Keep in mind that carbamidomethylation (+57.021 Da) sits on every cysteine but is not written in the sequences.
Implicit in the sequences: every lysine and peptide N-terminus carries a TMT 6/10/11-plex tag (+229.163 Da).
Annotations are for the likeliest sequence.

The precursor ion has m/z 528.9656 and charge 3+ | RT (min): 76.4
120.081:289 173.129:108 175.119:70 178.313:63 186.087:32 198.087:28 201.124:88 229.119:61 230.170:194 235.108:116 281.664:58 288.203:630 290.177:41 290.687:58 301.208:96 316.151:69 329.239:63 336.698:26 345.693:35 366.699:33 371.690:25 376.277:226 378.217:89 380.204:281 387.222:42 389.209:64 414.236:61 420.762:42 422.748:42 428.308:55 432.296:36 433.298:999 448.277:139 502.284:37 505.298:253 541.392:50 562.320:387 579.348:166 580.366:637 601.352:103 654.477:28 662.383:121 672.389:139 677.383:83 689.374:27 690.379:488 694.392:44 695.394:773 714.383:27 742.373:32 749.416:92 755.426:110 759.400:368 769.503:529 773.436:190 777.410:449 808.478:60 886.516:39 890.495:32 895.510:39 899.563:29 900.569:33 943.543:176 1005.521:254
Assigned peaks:
y1 +K 376.277
y2 +G 433.298
y3 +F 580.366
y3++ 290.687
y4 +D 695.394
y5 +L 808.478
y6 +S 895.510
b1 +A 301.208
b2 +F 448.277
b3 +G 505.298
b4 +G 562.320
b5 +Q 690.379
b6 +S 777.410
b7 +L 890.495
b8 +D 1005.521
y4-H2O 677.383
b6-H2O 759.400
a5 662.383
a6 749.416
int(SL-CO) 173.129
int(GQ) 186.087
int(SL) 201.124
int(LD) 229.119
int(SLD) 316.151
immonium F 120.081
cleaved tag 230.170
Top hit: AFGGQSLDFGK
Reliability: 99%
Could also be: none found
Chemical formula: C67[13C]8H115N15[15N]2O20
Share of listed intensity explained: 64%
Bonds covered: 10 of 10
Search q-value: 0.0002
Organism: Arabidopsis thaliana
Residues whose order the peaks leave open: none

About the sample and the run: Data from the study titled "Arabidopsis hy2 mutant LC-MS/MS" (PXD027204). Origin (species): Arabidopsis thaliana. Recorded for this sample: strain: Col-4; material: seedlings; genotype: wild type; medium: half-strength Murashige and Skoog, 1% sucrose, agar; fraction: 5. Digested with trypsin. Acquired on Orbitrap Fusion Lumos with HCD.